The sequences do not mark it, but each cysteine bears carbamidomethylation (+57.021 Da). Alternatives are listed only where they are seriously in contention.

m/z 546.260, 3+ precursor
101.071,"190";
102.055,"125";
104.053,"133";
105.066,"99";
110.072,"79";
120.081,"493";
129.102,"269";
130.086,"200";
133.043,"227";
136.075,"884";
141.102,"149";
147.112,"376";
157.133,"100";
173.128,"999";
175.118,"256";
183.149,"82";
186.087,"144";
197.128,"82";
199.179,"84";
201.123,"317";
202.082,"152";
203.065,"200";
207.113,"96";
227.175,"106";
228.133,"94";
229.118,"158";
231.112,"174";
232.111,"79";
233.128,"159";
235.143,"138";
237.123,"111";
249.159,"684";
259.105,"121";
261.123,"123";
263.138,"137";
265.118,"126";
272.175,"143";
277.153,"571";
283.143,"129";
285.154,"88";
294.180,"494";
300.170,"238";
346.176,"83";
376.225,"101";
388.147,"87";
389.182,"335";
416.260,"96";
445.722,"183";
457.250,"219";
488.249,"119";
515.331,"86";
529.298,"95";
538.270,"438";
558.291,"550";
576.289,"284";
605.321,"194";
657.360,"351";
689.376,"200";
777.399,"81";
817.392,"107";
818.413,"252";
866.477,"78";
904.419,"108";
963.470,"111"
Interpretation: IYVGQGDSCVTYFK
Reliability: 99%
Not ruled out: none found
Theoretical neutral mass: 1635.7603 Da; Intensity explained: 44%; Bonds covered: 9 of 13; Residues the ladder does not order: I1-Y2, G4-D7
Assigned peaks: 101.071 is Q immonium | 120.081 is F immonium | 129.102 is y1-H2O | 130.086 is y1-NH3 | 133.043 is C(cam) immonium | 136.075 is Y immonium | 147.112 is y1 | 249.159 is a2 | 277.153 is b2 | 285.154 is int(VGQ) | 294.180 is y2 | 376.225 is b3 | 388.147 is int(QGDS) | 457.250 is y3 | 558.291 is y4 | 657.360 is y5 | 817.392 is y6 | 904.419 is y7

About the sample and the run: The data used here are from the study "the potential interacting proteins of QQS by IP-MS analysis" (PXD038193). Sampled organism(s): Arabidopsis thaliana. Recorded for this sample: material: anthers; time: flower stage 12-15; genotype: QQS overexpression (35S:QQS-GFP); extract: anti-GFP immunoprecipitation. Digestion of the proteins employed trypsin. The spectra come from LTQ, and fragmentation was by HCD.